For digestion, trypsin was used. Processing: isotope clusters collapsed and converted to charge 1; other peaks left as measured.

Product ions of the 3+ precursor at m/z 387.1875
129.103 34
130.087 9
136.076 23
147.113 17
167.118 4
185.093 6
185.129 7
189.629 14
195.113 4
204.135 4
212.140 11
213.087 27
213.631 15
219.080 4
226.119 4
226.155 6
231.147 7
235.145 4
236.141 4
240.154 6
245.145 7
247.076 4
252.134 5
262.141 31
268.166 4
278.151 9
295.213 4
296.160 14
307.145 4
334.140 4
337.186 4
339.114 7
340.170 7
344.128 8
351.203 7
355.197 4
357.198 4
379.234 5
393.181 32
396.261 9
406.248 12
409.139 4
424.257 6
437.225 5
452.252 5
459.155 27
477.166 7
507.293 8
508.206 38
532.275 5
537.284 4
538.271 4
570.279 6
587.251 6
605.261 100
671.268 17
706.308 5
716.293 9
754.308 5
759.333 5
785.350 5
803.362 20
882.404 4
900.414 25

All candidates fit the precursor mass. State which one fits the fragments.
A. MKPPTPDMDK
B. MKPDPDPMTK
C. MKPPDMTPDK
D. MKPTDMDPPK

Option: A; peptide: MKPPTPDMDK. Matched b and y ion counts: 10 for A, 4 for B, 6 for C and 4 for D.

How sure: very strong, 99%
Peak assignments:
ion	m/z
y5	605.261
y4	508.206
y1-H2O	129.103
y3	393.181
y2	262.141
internal PDMD	459.155
internal PD	213.087
y8	900.414
y7	803.362
y1	147.113
internal PPT	296.160
y1-NH3	130.087
b5++	278.151
internal PDM	344.128
b3-NH3	340.170
y5-H2O	587.251
internal PD-CO	185.093
internal KPPT	424.257
internal KP	226.155
b4-NH3	437.225
y7-H2O	785.350
y6	706.308
internal PP	195.113
y8-H2O	882.404
b5-NH3	538.271
internal DM	247.076
b3	357.198
internal DM-CO	219.080
internal PP-CO	167.118
b5-H2O	537.284